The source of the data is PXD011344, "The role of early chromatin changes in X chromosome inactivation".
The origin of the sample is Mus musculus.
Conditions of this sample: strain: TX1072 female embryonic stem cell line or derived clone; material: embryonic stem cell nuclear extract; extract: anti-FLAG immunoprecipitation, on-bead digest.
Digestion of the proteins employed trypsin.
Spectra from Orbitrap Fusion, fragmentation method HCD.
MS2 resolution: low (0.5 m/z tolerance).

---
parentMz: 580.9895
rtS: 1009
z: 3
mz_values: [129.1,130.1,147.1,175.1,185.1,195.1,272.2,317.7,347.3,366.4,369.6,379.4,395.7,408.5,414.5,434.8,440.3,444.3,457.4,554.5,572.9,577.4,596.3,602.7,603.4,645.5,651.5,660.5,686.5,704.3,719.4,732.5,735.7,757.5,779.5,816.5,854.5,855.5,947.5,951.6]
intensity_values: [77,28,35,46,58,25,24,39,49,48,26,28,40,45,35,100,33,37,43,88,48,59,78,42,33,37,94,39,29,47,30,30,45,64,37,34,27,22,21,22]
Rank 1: SPSPAPPPPPPPPPPRR
Posterior probability: 55%
Not ruled out: RSPSPAPPPPPPPPPPR (40%)
Labelled peaks (first sequence):
  434.8 y12 3+
  651.5 y12 2+
  554.5 y10 2+
  185.1 b2
  366.4 b8 2+
  175.1 y1
  735.7 y14 2+
  457.4 y8 2+
  602.7 y11 2+
  816.5 y7
  440.3 b5
  719.4 y6
  272.2 b3